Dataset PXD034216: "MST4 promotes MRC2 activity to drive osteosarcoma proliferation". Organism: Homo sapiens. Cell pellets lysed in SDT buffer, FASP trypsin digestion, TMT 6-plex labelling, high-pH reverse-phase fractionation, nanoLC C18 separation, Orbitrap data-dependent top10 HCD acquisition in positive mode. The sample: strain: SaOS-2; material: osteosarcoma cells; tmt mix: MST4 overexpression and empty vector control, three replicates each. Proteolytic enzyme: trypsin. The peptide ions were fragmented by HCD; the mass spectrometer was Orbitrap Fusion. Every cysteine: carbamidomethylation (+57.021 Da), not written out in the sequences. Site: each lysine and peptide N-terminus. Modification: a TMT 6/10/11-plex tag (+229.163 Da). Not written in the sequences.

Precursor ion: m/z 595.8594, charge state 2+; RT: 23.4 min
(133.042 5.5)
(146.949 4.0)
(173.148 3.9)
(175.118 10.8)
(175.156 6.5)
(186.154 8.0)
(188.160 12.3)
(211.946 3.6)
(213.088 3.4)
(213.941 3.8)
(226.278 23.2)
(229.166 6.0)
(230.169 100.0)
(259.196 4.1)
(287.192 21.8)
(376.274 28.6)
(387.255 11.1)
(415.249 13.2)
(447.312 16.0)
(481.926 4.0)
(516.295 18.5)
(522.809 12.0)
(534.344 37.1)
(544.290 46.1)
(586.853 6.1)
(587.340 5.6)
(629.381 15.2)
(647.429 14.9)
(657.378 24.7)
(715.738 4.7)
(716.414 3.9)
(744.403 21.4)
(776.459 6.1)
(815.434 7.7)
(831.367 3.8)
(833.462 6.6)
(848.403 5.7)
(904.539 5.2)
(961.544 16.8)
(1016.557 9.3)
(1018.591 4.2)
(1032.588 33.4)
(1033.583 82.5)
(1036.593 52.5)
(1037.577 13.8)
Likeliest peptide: GQEISAK
Certainty: near certain
Mods: only the fixed ones; Chemical formula: C46[13C]8H93N11[15N]2O16; Precursor mass error: -2.5 ppm; Share of listed intensity explained: 54%; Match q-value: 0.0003; Measured neutral mass: 1189.704 Da; Residues whose order the peaks leave open: none
Labelled peaks: {"y1": 376.27, "y2": 447.31, "y3": 534.34, "y4": 647.43, "y5": 776.46, "y6": 904.54, "b1": 287.19, "b2": 415.25, "b3": 544.29, "b4": 657.38, "b5": 744.40, "b6": 815.43, "a1": 259.20, "a2": 387.26, "a3": 516.30, "a4": 629.38, "a5": 716.41, "precursor-H2O++": 586.85, "precursor-NH3++": 587.34, "cleaved tag": 230.17}